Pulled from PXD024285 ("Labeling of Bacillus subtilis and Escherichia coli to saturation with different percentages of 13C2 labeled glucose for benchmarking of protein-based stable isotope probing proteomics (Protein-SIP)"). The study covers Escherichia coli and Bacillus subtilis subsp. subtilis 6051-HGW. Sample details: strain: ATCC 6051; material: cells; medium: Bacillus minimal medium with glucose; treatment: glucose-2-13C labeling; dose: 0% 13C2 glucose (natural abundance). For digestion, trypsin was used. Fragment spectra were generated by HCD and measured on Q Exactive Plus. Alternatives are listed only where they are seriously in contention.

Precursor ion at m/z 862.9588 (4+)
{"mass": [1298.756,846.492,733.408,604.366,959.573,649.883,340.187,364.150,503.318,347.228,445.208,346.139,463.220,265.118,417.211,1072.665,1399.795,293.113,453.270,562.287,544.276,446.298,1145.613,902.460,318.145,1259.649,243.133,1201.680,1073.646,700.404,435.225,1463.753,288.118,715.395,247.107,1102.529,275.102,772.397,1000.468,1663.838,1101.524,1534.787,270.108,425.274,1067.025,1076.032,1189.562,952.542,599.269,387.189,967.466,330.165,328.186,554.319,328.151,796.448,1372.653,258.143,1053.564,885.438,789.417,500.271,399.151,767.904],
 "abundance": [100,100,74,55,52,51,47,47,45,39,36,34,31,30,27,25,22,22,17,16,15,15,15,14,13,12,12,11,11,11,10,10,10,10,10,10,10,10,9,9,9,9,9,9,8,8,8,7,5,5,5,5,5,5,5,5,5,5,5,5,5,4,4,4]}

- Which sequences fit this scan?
  EYAVVNLDKLNGFAEGTEVTPELLLETGVISK, probability 99%

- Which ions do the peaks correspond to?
  1298.756 → y12
846.492 → y8
733.408 → y7
604.366 → y6
959.573 → y9
649.883 → y12^2
340.187 → internal-PEL
364.150 → b3
503.318 → y5
347.228 → y3
445.208 → b4-H2O
346.139 → b3-H2O
463.220 → b4
265.118 → a2
1072.665 → y10
1399.795 → y13
293.113 → b2
453.270 → internal-PELL
562.287 → b5
544.276 → b5-H2O
446.298 → y4
1145.613 → b10
902.460 → b17-H2O^2
1259.649 → b11
243.133 → internal-EL
700.404 → y13^2
435.225 → a4
1463.753 → b13
288.118 → internal-EGT
715.395 → y7-H2O
275.102 → b2-H2O
772.397 → b7-NH3
1663.838 → b15
1534.787 → b14
270.108 → internal-EGT-H2O
1067.025 → b20-H2O^2
1076.032 → b20^2
387.189 → internal-GTEV
967.466 → b18-NH3^2
330.165 → internal-TEV
328.151 → internal-TPE
258.143 → internal-TGV
789.417 → b7
767.904 → b14^2